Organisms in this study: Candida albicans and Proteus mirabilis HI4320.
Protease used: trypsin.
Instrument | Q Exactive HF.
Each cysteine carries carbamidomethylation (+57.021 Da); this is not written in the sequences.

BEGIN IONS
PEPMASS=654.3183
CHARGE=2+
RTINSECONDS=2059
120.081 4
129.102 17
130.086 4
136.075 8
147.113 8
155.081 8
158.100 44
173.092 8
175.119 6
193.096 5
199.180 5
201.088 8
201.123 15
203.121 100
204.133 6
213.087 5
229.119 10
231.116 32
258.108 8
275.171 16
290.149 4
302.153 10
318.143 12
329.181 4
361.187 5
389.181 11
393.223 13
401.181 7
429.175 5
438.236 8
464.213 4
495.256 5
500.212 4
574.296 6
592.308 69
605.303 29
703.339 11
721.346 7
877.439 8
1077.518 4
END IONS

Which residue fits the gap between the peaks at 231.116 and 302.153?
The interval measures 71.037 and matches alanine (A), residue mass 71.037.

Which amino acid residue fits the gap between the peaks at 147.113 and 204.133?
That is a gap of 57.020, so it matches glycine (G) (residue mass 57.021).

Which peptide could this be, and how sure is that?
- MVAEGVEPGYAGK: 99%

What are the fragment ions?
y1-18 129.102 | y1-17 130.086 | imm. Y 136.075 | y1 147.113 | int PG 155.081 | int AE-28 173.092 | int AE 201.088 | int VE-28 201.123 | a2 203.121 | y2 204.133 | int VE 229.119 | b2 231.116 | int AEG 258.108 | y3 275.171 | b3 302.153 | int PGY 318.143 | int PGYA 389.181 | y4 438.236 | y5 495.256 | y6 592.308 | y7-18 703.339 | y7 721.346 | y9 877.439 | y11 1077.518

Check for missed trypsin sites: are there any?
The peptide contains none.